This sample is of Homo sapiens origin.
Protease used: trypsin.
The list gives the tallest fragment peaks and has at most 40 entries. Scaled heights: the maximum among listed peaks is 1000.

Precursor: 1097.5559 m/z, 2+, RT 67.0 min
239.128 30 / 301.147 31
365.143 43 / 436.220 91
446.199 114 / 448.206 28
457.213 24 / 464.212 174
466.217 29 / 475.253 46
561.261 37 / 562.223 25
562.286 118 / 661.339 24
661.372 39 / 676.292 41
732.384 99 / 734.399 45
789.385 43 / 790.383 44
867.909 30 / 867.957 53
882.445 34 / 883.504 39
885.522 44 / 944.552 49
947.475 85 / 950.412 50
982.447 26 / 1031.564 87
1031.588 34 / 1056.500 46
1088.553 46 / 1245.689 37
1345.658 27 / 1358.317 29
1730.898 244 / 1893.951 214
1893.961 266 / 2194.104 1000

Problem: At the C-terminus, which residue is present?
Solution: Lysine (K)

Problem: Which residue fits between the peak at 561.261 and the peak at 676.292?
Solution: Gap 115.031: aspartate (D), residue mass 115.027.

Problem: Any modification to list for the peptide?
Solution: Yes, specifically carbamidomethylation on C9.

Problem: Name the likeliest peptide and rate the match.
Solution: GGSVYPDIC(cam)TISLVAVSDVNK
Certainty: confident

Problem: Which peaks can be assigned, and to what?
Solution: 301.147 = b4; 436.220 = a5; 446.199 = b5-18; 464.212 = b5; 475.253 = y4; 561.261 = b6; 562.286 = y5; 661.339 = y6; 676.292 = b7; 732.384 = y7; 789.385 = b8; 944.552 = y9; 947.475 = y17^2; 1031.564 = y10; 1088.553 = precursor-18^2; 1245.689 = y12; 1345.658 = b13-18; 1730.898 = y16; 1893.961 = y17; 2194.104 = precursor